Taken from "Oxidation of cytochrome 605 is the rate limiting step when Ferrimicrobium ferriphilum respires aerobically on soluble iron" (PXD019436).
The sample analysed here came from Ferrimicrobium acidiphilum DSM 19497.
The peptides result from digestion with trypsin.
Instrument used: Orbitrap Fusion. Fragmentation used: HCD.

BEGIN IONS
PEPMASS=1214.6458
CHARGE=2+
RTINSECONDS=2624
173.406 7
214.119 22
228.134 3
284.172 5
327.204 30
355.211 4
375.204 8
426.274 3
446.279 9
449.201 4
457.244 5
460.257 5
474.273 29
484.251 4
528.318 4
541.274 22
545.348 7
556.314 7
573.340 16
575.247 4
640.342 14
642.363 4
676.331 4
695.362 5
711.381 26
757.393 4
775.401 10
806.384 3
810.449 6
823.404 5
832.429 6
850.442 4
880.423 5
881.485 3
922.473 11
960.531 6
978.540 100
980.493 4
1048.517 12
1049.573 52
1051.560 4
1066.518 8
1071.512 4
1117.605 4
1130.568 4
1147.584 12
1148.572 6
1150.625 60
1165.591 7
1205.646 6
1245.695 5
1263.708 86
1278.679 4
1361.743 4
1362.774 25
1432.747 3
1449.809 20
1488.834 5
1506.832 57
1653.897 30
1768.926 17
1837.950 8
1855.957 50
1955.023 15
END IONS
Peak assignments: 284.172 [y2], 355.211 [y3], 484.251 [y4], 541.274 [y5], 640.342 [y6], 711.381 [y7], 810.449 [y8], 881.485 [y9], 978.540 [y10], 1049.573 [y11], 1150.625 [y12], 1263.708 [y13], 1362.774 [y14], 1449.809 [y15], 1506.832 [y16], 1653.897 [y17], 1768.926 [y18], 1855.957 [y19], 1955.023 [y20], 1051.560 [y21^2], 214.119 [b2], 327.204 [b3], 474.273 [b4], 573.340 [b5], 775.401 [b7], 922.473 [b8], 1066.518 [b10], 1165.591 [b11], 1278.679 [b12], 1245.695 [y13-H2O], 1837.950 [y19-H2O], 457.244 [b4-NH3], 556.314 [b5-NH3], 642.363 [b6-H2O], 757.393 [b7-H2O], 1048.517 [b10-H2O], 1147.584 [b11-H2O], 1148.572 [b11-NH3], 1432.747 [b14-H2O], 446.279 [a4], 545.348 [a5], 1205.646 [precursor-H2O^2], 228.134 [internal NI], 375.204 [internal NIF], 449.201 [internal FVSD]
Interpretation: VNIFVSDFGSVLTAPAVAVGQ(deam)AHK, 0.99
Modified residues: deamidation on Q21
Elemental formula: C111H174N28O33
Precursor mass error: -1.1 ppm
Explained intensity: 91%
Backbone bonds with an ion: 21 of 23
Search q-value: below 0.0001
Protein's organism: Ferrimicrobium acidiphilum
Neutral mass: 2427.277 Da